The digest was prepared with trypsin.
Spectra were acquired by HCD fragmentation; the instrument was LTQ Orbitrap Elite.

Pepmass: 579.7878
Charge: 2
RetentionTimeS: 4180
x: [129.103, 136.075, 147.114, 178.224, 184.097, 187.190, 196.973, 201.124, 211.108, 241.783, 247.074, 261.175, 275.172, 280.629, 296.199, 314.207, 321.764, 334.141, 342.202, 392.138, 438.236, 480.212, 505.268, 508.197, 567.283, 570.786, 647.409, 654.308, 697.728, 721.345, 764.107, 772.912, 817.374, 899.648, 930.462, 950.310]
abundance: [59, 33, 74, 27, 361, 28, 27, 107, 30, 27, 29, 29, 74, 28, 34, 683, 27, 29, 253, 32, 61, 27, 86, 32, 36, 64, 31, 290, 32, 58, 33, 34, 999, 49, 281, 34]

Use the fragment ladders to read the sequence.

The precursor at m/z 579.7878 with charge 2+ has a neutral mass of 1157.561 Da.

Take water plus a proton (19.018) as the start and read the y series from the C-terminus:
y1 147.114: +128.096 = K
y2 275.172: +128.058 = Q
y3 438.236: +163.064 = Y
y4 567.283: +129.047 = E
y5 654.308: +87.025 = S
y6 817.374: +163.066 = Y
y7 930.462: +113.088 = L/I
Delta (MH+ - last y): 228.11 = a gap consistent with D + L/I, or E + V, or M + P

b series, reading in from the N-terminus, initial value a proton (1.007):
b? 342.202: +341.195 = a gap of unknown composition
b? 505.268: +163.066 = Y
b? 721.345: +216.077 = a gap consistent with D + T, or E + S
Last b ion to MH+ minus water: 419.21 = a gap of unknown composition

Putting the steps together: [gap 228.11]LYSEYQK. This is not a full sequence. L stands for leucine or isoleucine, which have the same mass.

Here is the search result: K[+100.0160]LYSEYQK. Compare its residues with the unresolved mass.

228.11 = K[+100.0160] (calculated 228.111)
The peptide's calculated mass is 1157.560 Da.

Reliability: confident
Labelled peaks: y6 at 817.374; a2 at 314.207; y5 at 654.308; y7 at 930.462; b2 at 342.202; a1 at 201.124; b3 at 505.268; y2 at 275.172; y1 at 147.114; parent-H2O²⁺ at 570.786; y3 at 438.236; y1-H2O at 129.103; b5 at 721.345; y4 at 567.283; imm. Y at 136.075